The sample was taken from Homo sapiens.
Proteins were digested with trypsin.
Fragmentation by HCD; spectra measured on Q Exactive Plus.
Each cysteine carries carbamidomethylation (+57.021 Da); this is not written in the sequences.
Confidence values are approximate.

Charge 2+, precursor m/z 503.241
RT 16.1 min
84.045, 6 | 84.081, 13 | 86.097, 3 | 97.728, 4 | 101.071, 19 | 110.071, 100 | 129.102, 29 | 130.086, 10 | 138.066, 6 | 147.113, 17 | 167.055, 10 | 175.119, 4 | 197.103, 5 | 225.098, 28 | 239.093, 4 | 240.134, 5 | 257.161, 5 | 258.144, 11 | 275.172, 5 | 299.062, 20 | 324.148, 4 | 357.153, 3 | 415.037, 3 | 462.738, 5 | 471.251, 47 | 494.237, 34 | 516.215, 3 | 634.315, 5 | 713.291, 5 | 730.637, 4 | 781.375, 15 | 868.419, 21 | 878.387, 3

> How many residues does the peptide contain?
It has 9 residues.

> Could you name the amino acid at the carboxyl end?
Lysine, written K.

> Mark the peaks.
147.113 y1 +K; 275.172 y2 +Q; 634.315 y6; 781.375 y7 +F; 868.419 y8 +S; 225.098 b2 +HS; 516.215 b5 +FSG; 129.102 y1-H2O; 130.086 y1-NH3; 257.161 y2-H2O; 258.144 y2-NH3; 713.291 b7-H2O; 357.153 b7-H2O^2+; 197.103 a2; 494.237 p-H2O^2+; 84.045 immonium Q-NH3; 84.081 immonium K-NH3; 101.071 immonium Q; 110.071 immonium H

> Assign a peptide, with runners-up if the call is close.
HSFSGSQQK
Posterior probability: 99%

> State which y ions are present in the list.
y1, y2, y6, y7 and y8.

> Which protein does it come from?
Zinc finger ZZ-type and EF-hand domain-containing protein 1 (ZZEF1, O43149), residues 2756 to 2764.

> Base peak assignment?
The peak at m/z 110.071 is immonium H: the immonium ion of histidine.